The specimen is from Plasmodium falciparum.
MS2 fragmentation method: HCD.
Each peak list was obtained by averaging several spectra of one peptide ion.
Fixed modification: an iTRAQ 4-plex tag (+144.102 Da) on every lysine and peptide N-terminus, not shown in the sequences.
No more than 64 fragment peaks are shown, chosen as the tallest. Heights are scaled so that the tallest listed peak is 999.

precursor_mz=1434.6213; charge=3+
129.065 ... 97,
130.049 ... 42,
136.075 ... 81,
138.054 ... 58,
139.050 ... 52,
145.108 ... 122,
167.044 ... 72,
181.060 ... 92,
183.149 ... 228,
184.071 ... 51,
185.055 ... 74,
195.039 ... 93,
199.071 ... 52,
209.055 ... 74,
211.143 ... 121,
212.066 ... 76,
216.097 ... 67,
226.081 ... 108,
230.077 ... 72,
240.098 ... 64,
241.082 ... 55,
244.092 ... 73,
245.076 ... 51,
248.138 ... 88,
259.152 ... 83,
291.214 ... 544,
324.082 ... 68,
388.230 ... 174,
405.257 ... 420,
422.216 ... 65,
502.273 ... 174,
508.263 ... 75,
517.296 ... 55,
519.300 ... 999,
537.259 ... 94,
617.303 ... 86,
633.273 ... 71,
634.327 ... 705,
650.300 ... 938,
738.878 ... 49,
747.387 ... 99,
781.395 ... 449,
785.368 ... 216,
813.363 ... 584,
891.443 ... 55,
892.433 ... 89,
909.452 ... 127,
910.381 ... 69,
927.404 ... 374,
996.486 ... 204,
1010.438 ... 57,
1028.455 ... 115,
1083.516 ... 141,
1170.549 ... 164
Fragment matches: 291.214 y1, 405.257 y2, 519.300 y3, 634.327 y4, 781.395 y5, 909.452 y6, 996.486 y7, 1083.516 y8, 1170.549 y9, 747.387 y12^2, 259.152 b1, 422.216 b2, 650.300 b4, 813.363 b5, 927.404 b6, 1028.455 b7, 388.230 y2-NH3, 502.273 y3-NH3, 617.303 y4-NH3, 891.443 y6-H2O, 892.433 y6-NH3, 738.878 y12-NH3^2, 633.273 b4-NH3, 910.381 b6-NH3, 1010.438 b7-H2O, 508.263 a3, 785.368 a5, 183.149 internal PL-CO, 211.143 internal PL, 216.097 internal NT, 226.081 internal NE-H2O, 230.077 internal DN, 244.092 internal NE, 245.076 internal ED, 136.075 imm. Y, 145.108 tag ion
Proposed sequence: NYNNYNTSQQEEDDNSFNENDEPLISSSQFDNNK (90%)
Chemical formula: C173[13C]6H261N49[15N]2O73
Matched intensity: 86%
Bond coverage: 16 of 33
Order not fixed by the main ion series: S8-E22, P23-I25